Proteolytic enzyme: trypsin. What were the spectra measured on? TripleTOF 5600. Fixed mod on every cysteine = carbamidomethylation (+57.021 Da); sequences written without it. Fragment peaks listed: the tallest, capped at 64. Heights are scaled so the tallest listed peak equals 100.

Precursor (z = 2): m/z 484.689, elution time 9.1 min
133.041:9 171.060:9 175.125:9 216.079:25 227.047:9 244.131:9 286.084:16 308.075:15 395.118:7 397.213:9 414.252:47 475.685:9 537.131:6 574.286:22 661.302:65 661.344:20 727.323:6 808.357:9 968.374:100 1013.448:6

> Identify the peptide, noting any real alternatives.
CM(+15.99)SCPAAR, confident, 99%

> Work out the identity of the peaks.
y4 at 414.252, y5 at 574.286, y7 at 808.357, b2 at 308.075, b4-H2O at 537.131

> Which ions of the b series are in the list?
b2.

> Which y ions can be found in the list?
y4, y5 and y7.

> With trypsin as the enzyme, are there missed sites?
No missed cleavages.